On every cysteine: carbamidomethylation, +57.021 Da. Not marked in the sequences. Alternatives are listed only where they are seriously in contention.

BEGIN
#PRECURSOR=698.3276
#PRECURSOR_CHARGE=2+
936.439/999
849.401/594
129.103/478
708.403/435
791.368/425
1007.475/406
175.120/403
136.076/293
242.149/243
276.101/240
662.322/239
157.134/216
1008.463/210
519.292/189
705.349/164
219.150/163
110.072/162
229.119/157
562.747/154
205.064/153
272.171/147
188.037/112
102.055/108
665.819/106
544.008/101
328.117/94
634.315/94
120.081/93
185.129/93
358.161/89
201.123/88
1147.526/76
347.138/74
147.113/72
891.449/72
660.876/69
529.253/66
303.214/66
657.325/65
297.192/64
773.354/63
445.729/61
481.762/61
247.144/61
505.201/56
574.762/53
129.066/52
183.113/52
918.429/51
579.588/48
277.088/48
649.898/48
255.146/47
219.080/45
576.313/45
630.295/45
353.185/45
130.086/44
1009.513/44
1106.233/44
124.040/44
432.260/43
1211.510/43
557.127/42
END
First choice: IAGM[Oxidation]ASGSADSLSGR - confident
Calculated monoisotopic mass: 1394.6460 Da
Mass error: -3.8 ppm
Matched intensity: 43%
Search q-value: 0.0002
Protein match: Coatomer subunit delta (Tb08.5H5.420, Q57UJ7)
Protein positions: 220-234
Taxon: Trypanosoma brucei
Order not fixed by the main ion series: I1-A2, G7-S8, L12-G14
Ions assigned:
* 157.13 = a2
* 175.12 = y1
* 185.13 = b2
* 242.15 = b3
* 276.10 = int(AGM[Oxidation])
* 347.14 = int(AGM[Oxidation]A)
* 353.19 = y7²⁺
* 432.26 = y4
* 519.29 = y5
* 529.25 = b6-H2O
* 634.32 = y6
* 705.35 = y7
* 849.40 = y9
* 918.43 = y10-H2O
* 936.44 = y10
* 1007.48 = y11
* 1211.51 = y13

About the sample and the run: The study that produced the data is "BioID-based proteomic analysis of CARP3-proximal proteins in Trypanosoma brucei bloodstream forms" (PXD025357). Sample origin: Trypanosoma brucei. The sample: material: cells; time: bloodstream form. Protein digestion was performed with trypsin. What were the spectra measured on? Q Exactive. These are deconvoluted peaks, so an ion of higher charge, the precursor included, can appear at its 1+ m/z.